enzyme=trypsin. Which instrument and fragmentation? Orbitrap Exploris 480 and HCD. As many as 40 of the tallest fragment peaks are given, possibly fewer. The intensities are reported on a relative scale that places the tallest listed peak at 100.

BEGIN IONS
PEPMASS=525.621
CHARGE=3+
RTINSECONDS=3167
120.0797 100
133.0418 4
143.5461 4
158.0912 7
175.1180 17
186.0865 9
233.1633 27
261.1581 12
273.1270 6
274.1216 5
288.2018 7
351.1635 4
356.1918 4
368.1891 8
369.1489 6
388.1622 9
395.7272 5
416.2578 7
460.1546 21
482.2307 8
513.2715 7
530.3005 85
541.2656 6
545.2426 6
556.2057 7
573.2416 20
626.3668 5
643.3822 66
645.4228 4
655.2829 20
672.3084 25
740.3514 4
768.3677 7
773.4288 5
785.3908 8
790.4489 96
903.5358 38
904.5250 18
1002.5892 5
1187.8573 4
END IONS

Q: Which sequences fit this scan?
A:
  NANC[Carbamidomethyl]LVIFINQIR | 99%

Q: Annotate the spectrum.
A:
y1 175.1180
y2 288.2018
y3 416.2578
y4 530.3005
y5 643.3822
y6 790.4489
y6^2 395.7272
y7 903.5358
y8 1002.5892
b2 186.0865
b4 460.1546
b5 573.2416
b6 672.3084
b7 785.3908
y4-NH3 513.2715
y6-NH3 773.4288
b6-NH3 655.2829
b7-NH3 768.3677
a2 158.0912
a5 545.2426
internal IF-CO 233.1633
internal IF 261.1581
internal C[Carbamidomethyl]L 274.1216
internal INQ 356.1918
internal NC[Carbamidomethyl]L 388.1622
immonium F 120.0797
immonium C(cam) 133.0418